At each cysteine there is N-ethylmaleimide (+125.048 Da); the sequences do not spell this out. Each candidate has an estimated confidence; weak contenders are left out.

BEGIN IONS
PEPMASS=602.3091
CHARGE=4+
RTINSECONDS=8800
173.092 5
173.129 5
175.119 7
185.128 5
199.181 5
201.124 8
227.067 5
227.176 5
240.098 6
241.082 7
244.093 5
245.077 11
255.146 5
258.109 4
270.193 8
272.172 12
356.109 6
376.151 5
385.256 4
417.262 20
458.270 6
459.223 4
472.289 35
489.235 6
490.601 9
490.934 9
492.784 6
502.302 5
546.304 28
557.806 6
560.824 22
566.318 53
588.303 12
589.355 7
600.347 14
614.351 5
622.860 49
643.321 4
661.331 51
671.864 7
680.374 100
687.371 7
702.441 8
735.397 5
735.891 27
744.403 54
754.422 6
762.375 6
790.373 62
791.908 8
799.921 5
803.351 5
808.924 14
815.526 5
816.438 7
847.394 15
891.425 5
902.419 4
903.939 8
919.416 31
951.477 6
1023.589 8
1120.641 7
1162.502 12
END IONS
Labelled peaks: 173.13 = int. SL-CO, 175.12 = y1, 201.12 = int. SL, 227.07 = int. ED-H2O, 240.10 = int. EQ-H2O, 244.09 = int. QD, 245.08 = int. ED, 255.15 = y2-NH3, 258.11 = int. EQ, 270.19 = b2, 272.17 = y2, 385.26 = y3, 417.26 = b3, 472.29 = y4, 492.78 = y8 2+, 546.30 = b4, 557.81 = y9-NH3 2+, 566.32 = y9 2+, 600.35 = y5, 614.35 = y10-NH3 2+, 622.86 = y10 2+, 643.32 = b5-H2O, 661.33 = b5, 671.86 = y11-NH3 2+, 680.37 = y11 2+, 735.40 = y12-H2O 2+, 735.89 = y12-NH3 2+, 744.40 = y12 2+, 762.38 = a6, 790.37 = b6, 799.92 = y13-H2O 2+, 808.92 = y13 2+, 847.39 = b13 2+, 891.43 = a7, 903.94 = b14 2+, 919.42 = b7, 1162.50 = b9
Peptide: RLFEDEEQDLFRDLQSLPR
Certainty: firm
PTMs: none | Chemical formula: C105H164N30O35 | Mass error: +4.0 ppm | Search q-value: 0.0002 | Taxon: Drosophila melanogaster | Measured neutral mass: 2405.207 Da | Residues the ladder does not order: R1-L2, R12-D13

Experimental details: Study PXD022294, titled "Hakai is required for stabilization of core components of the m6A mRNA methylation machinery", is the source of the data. Sample organism: Drosophila melanogaster. Sample conditions: strain: S2R+; material: cells; silac mix: Hakai knockdown (heavy) vs lacZ control knockdown (light), forward. Protease: trypsin. Acquisition: HCD on Q Exactive Plus.